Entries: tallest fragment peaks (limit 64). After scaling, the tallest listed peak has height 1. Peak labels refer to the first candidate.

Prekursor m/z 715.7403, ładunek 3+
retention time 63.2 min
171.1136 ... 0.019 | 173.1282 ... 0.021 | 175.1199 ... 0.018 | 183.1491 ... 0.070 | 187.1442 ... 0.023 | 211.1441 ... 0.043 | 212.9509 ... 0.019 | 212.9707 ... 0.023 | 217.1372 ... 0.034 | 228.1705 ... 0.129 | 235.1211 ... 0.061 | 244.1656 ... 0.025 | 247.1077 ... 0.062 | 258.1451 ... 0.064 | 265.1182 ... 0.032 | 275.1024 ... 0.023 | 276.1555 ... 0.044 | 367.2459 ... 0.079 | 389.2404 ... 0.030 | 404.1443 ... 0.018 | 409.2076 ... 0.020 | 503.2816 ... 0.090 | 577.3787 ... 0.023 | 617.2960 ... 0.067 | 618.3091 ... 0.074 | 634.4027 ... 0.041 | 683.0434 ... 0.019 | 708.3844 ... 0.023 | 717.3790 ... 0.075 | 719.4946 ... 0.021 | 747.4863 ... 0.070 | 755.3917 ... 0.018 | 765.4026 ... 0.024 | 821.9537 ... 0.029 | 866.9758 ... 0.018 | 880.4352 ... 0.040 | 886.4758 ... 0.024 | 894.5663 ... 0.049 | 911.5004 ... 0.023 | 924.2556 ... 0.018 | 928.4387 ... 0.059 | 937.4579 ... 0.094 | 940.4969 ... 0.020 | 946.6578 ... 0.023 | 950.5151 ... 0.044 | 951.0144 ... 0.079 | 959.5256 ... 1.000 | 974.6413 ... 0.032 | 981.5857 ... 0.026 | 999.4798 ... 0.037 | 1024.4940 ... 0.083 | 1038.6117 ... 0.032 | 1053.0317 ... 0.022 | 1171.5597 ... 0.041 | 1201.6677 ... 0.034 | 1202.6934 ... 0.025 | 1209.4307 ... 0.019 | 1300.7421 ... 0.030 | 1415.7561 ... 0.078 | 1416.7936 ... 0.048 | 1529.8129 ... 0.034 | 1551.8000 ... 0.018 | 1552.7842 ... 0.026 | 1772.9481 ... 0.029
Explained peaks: 276.1555 (y2 +EK) | 389.2404 (y3 +L) | 503.2816 (y4 +N) | 618.3091 (y5 +D) | 717.3790 (y6 +V) | 880.4352 (y7 +Y) | 937.4579 (y8 +G) | 1024.4940 (y9 +S) | 1171.5597 (y10 +F) | 1551.8000 (y14) | 959.5256 (y17²⁺ +PIR) | 228.1705 (b2 +VK) | 974.6413 (b9) | 258.1451 (y2-H2O) | 950.5151 (y17-H2O²⁺) | 951.0144 (y17-NH3²⁺) | 211.1441 (b2-NH3) | 577.3787 (b5-NH3) | 946.6578 (a9) | 171.1136 (internal IG) | 367.2459 (internal PIR) | 634.4027 (internal PIRPIG)
Suggested sequence: VKPIRPIGIFSGYVDNLEK - secure, 99%
Modifications: none; Calculated mass: 2144.1994 Da; Precursor mass error: -0.1 ppm; Explained intensity: 61%; Backbone bonds with an ion: 11 of 18; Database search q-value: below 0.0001; Neutral mass: 2144.199 Da; Stretches of unproven order: V1-K2, P3-R5, P6-I9, E18-K19

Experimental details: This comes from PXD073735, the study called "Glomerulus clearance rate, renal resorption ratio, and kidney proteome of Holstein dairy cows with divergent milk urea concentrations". Material from Bos taurus was analysed. Conditions of this sample: strain: German Holstein; material: kidney cortex and medulla; medium: total mixed ration, 15% crude protein. Digestion was done with trypsin. MS/MS acquired on Q Exactive HF.